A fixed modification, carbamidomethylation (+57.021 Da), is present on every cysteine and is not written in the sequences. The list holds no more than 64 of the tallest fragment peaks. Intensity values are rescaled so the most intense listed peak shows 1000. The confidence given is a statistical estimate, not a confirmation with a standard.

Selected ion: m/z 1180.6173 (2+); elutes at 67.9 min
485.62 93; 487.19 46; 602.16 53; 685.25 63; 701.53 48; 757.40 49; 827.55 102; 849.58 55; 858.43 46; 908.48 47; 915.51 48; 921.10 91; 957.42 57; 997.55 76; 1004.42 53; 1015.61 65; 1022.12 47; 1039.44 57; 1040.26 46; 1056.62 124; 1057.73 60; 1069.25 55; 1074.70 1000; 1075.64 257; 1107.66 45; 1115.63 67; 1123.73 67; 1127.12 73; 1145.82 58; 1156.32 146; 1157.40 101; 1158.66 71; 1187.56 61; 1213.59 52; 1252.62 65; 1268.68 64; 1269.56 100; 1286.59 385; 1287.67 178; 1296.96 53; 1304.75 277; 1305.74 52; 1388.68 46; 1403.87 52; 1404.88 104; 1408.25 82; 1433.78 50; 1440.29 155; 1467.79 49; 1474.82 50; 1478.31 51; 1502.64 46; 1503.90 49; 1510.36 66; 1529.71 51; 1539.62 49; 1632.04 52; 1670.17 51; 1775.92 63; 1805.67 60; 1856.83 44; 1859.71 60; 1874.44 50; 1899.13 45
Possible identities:
  AQGDPMEEVVMVPGVQNSLLLK(+6.02) | 0.90
PTMs: a heavy SILAC label on K22
Precursor mass error: -0.9 ppm
Explained intensity: 49%
From protein: Collagen alpha-1(XIV) chain (Col14a1, B7ZNH7)
Residues whose order the peaks leave open: A1-E7, P13-V15, Q16-K22
Annotated peaks: 1074.70 is y(10), 1304.75 is y(12), 1403.87 is y(13), 1632.04 is y(15), 858.43 is b(8), 957.42 is b(9), 1187.56 is b(11), 1286.59 is b(12), 1539.62 is b(15), 1039.44 is b(10)-NH3, 1268.68 is b(12)-H2O, 1269.56 is b(12)-NH3, 1056.62 is y(10)-H2O or b(10), 1040.26 is b(10)-NH3+i, 1075.64 is y(10)+i, 1287.67 is b(12)+i, 1305.74 is y(12)+i

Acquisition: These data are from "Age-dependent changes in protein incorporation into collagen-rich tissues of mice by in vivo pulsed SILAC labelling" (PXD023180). Biological source: Mus musculus. Sample conditions: treatment: pulsed SILAC heavy lysine diet. Digestion protease: trypsin. Fragmentation was done with CID. Fragment masses are of low resolution, good to about 0.5 m/z.